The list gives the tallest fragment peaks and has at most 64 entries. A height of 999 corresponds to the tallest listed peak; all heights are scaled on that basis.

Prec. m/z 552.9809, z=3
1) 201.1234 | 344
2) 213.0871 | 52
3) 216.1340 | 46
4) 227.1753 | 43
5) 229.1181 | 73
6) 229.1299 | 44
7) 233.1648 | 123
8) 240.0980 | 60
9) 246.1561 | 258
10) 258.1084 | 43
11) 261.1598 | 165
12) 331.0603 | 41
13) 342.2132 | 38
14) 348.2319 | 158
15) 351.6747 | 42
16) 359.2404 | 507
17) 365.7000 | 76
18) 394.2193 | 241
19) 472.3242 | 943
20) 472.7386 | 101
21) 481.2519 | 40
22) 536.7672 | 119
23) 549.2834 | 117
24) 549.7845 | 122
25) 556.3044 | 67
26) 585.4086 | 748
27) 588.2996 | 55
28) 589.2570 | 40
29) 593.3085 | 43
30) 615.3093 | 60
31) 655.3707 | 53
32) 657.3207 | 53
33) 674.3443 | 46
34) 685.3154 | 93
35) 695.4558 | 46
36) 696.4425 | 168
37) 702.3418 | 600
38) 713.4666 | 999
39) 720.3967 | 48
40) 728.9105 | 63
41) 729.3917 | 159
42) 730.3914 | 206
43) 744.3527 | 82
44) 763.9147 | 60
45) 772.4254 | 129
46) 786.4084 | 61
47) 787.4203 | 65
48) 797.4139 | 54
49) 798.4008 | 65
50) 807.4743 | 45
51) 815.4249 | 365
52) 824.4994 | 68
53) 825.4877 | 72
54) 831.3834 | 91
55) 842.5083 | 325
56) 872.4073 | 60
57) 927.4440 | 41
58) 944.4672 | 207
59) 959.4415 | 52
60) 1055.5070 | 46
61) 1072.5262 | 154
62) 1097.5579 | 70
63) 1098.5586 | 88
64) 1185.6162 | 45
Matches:
- LSSKGDNLEQLLLAR [99%]
Modified residues: none; Formula: C71H125N21O24; Monoisotopic mass: 1655.9206 Da; Precursor error: +0.1 ppm; Explained intensity: 74%; Backbone bonds with an ion: 10 of 14; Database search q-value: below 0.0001; Protein: Protein CASP (CTHT_0067910, G0SGX5); Residues: 389-403; Taxon: Chaetomium thermophilum; Observed mass: 1655.921 Da; Stretches of unproven order: S3-D6, A14-R15
Interpreted peaks: 201.1234 [b2]; 216.1340 [int(SK)]; 227.1753 [int(LL)]; 229.1299 [y2-NH3]; 240.0980 [int(EQ-H2O)]; 246.1561 [y2]; 258.1084 [int(EQ)]; 342.2132 [y3-NH3]; 351.6747 [b7++]; 359.2404 [y3]; 472.3242 [y4]; 472.7386 [b9++]; 536.7672 [b10++]; 585.4086 [y5]; 588.2996 [b6]; 593.3085 [b11++]; 674.3443 [a7]; 685.3154 [b7-NH3]; 696.4425 [y6-NH3]; 702.3418 [b7]; 713.4666 [y6]; 720.3967 [y13-NH3++]; 728.9105 [y13++]; 763.9147 [y14-NH3++]; 772.4254 [y14++]; 797.4139 [b8-H2O]; 798.4008 [b8-NH3]; 815.4249 [b8]; 824.4994 [y7-H2O]; 825.4877 [y7-NH3]; 842.5083 [y7]; 927.4440 [b9-NH3]; 944.4672 [b9]; 1055.5070 [b10-NH3]; 1072.5262 [b10]; 1185.6162 [b11]
Another precursor seems to contribute: SIVEEPDVMVMHLR (3+, m/z 552.28): 556.3044 [y4]; 655.3707 [y5]; 786.4084 [y6]; 1097.5579 [y9]

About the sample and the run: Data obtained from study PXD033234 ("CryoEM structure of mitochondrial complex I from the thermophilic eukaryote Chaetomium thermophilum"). Sample from Thermochaetoides thermophila. Digestion enzyme: trypsin. Mass spectrometer: Orbitrap Fusion Lumos. Fragmentation method: HCD.